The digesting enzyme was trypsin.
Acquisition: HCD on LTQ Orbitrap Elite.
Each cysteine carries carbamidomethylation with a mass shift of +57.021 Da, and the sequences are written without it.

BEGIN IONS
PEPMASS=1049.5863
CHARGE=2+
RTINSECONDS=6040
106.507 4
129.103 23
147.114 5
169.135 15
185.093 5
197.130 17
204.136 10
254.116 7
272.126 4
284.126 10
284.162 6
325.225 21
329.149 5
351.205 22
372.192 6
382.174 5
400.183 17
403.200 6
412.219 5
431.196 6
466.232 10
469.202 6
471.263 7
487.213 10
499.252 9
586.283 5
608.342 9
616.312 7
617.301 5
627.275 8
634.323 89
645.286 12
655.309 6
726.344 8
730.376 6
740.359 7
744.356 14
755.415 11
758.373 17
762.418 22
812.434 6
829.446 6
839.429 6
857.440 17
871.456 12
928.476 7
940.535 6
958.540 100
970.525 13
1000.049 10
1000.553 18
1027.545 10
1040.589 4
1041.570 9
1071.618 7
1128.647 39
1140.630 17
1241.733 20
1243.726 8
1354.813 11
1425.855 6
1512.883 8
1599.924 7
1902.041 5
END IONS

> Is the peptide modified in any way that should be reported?
The answer is no.

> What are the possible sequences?
VPSSGASSALIGIPVKPADFGK (confidence 99%)

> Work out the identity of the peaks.
y1-H2O (129.103), y1 (147.114), a2 (169.135), int PS (185.093), b2 (197.130), y2 (204.136), int PSS-H2O (254.116), int PSS (272.126), int PAD (284.126), b3 (284.162), int PVK (325.225), int PSSG (329.149), y3 (351.205), int PSSGA (400.183), int KPAD (412.219), int PADF (431.196), y4 (466.232), b6 (499.252), b7 (586.283), int PVKPAD (608.342), y6-H2O (616.312), y6-NH3 (617.301), y6 (634.323), b8-H2O (655.309), b9-H2O (726.344), b9 (744.356), y7 (762.418), a10 (829.446), b10-H2O (839.429), b10 (857.440), y9-H2O (940.535), y9 (958.540), b11 (970.525), y21^2+ (1000.049), y21^2+ isotope (1000.553), b12 (1027.545), prec-H2O^2+ (1040.589), y10 (1071.618), y11 (1128.647), b13 (1140.630), y12 (1241.733), y13 (1354.813), y14 (1425.855), y15 (1512.883), y16 (1599.924), y20 (1902.041)

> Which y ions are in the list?
y1, y2, y3, y4, y6, y7, y9, y10, y11, y12, y13, y14, y15, y16, y20 and y21.